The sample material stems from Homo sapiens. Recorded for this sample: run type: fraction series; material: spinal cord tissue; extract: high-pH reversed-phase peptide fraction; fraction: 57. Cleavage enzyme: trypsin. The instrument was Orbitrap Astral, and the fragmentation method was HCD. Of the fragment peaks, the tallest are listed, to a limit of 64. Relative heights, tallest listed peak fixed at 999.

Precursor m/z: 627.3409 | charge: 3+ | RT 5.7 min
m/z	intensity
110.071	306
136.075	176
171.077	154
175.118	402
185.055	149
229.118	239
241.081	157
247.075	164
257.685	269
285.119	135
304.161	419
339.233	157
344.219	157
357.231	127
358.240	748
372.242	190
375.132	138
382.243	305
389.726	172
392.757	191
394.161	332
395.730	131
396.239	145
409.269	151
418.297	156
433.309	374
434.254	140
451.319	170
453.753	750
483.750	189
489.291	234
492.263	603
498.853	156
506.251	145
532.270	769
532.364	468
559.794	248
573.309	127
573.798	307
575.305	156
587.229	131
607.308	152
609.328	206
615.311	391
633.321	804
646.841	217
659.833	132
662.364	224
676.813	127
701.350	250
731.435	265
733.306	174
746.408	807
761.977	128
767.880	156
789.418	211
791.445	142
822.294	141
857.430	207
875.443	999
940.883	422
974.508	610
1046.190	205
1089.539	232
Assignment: [TMTpro]-KVAGMDVELTVEER (95%)
Formula: C74[13C]7H139N19[15N]2O27S | Monoisotopic mass: 1879.0046 Da | Precursor error: -2.0 ppm | Explained intensity: 43% | Protein match: 14-3-3 protein epsilon (YWHAE, P62258) | Location: 29-42 | Residues whose order the peaks leave open: V2-M5, V11-E12
Identified fragments: [(875.443, "y(7)"), (746.408, "y(6)"), (633.321, "y(5)"), (532.270, "y(4)"), (453.753, "b(6)^2"), (974.508, "y(8)"), (304.161, "y(2)"), (175.118, "y(1)"), (615.311, "y(5)-H2O"), (433.309, "b(1)"), (257.685, "b(2)-H2O^2"), (229.118, "internal-VE"), (1089.539, "y(9)"), (857.430, "y(7)-H2O"), (247.075, "internal-MD"), (396.239, "b(5)^2"), (375.132, "internal-AGMD")]